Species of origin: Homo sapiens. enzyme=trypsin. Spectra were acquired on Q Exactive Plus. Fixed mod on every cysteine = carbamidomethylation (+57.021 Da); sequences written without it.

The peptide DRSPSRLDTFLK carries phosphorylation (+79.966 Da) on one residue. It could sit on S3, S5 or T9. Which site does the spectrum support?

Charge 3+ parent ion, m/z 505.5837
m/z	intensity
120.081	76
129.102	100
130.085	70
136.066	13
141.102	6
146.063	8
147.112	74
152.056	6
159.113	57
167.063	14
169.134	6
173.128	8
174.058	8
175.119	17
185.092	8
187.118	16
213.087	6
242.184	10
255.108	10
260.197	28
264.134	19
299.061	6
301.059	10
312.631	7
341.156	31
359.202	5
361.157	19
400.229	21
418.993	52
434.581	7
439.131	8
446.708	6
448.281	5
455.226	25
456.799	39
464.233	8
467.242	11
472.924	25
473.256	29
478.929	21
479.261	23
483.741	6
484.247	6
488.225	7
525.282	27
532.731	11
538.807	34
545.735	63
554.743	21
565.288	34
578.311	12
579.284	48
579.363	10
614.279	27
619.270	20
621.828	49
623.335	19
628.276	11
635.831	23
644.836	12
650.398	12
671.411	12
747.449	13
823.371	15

It is on S3, making the peptide DRS[+79.9663]PSRLDTFLK. On the basis of b3 at 439.131 and y9++ at 538.807, the site that fits is S3, not S5. Looking at b3 at 439.131, y9++ at 538.807 and y5 at 623.335, the match is with S3, not with T9.

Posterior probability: 99%
Ions assigned:
147.112	y1
260.197	y2
623.335	y5
538.807	y9++
467.242	y11+++
439.131	b3
446.708	b7++
554.743	b9++
628.276	b10++
129.102	y1-H2O
130.085	y1-NH3
242.184	y2-H2O
255.108	b2-NH3
341.156	b3-H3PO4
455.226	b8-H3PO4++
545.735	b9-H2O++
579.284	b10-H3PO4++
619.270	b10-H2O++
635.831	b11-H3PO4++
472.924	prec-H3PO4+++
185.092	int(PS)
120.081	F immonium
473.256	prec-H3PO4+++ isotope